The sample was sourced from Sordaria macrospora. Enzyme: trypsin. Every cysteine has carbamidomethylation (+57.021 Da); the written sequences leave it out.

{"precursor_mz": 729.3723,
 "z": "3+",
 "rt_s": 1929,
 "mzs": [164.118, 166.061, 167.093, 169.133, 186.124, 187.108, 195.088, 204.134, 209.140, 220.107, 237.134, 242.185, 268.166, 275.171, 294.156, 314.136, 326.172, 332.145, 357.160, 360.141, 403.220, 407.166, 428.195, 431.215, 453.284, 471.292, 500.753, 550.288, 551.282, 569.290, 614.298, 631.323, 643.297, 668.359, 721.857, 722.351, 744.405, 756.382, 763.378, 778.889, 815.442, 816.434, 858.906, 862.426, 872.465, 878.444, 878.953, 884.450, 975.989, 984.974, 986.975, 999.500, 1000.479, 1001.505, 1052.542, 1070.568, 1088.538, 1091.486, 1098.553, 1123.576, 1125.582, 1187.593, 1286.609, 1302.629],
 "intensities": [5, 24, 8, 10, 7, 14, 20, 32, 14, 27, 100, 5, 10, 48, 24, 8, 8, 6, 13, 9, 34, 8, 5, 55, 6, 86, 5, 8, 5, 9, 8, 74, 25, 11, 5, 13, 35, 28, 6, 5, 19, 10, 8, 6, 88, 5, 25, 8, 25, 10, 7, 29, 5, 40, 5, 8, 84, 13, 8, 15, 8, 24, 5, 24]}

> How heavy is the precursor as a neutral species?
2185.095 Da, calculated as (m/z − 1.00728) × 3.

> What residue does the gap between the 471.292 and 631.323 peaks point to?
A gap of 160.031 fits cysteine (C) with carbamidomethylation, residue mass 160.031.

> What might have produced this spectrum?
VHGHPDLKDVSEGAICPVAGK (confidence 0.99)

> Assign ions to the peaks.
- 167.093: int. HG-CO
- 186.124: y2-H2O
- 187.108: y2-NH3
- 195.088: int. HG
- 204.134: y2
- 209.140: a2
- 237.134: b2
- 242.185: int. LK
- 268.166: int. PVA
- 275.171: y3
- 294.156: b3
- 326.172: int. PDL
- 332.145: int. HGH
- 357.160: int. CPV
- 403.220: a4
- 407.166: int. GHPD
- 428.195: int. CPVA
- 431.215: b4
- 471.292: y5
- 569.290: int. PDLKD
- 614.298: y6-NH3
- 631.323: y6
- 643.297: b6
- 668.359: int. PDLKDV
- 721.857: b14^2
- 744.405: y7
- 756.382: b7
- 815.442: y8
- 872.465: y9
- 878.444: y17^2
- 999.500: b9
- 1001.505: y10
- 1088.538: y11
- 1302.629: y13